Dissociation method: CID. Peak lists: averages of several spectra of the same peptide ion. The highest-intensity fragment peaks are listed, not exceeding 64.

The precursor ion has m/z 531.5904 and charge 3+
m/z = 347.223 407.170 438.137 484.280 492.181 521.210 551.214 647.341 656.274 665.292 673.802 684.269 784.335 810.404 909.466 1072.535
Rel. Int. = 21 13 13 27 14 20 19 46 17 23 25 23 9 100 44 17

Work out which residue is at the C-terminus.
Lysine, K.

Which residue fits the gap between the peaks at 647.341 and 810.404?
Delta = 163.063; match: tyrosine (Y) (residue mass 163.063).

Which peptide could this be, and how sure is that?
FVC(+57.02)NYVYYHSLK (prob. 0.99)

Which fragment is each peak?
347.223 y3+, 407.170 b3+, 438.137 internal-C(+57.02)NY, 484.280 y4+, 521.210 b4+, 551.214 internal-YYHS, 647.341 y5+, 656.274 a5+, 665.292 y10-NH3++, 673.802 y10++, 684.269 b5+, 810.404 y6+, 909.466 y7+, 1072.535 y8+

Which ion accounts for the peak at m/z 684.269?
The annotation at m/z 684.269 is b5+, which stands for the first 5 residues (FVCNY), charge 1+.

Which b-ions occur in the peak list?
b3, b4 and b5.

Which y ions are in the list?
y3, y4, y5, y6, y7, y8 and y10.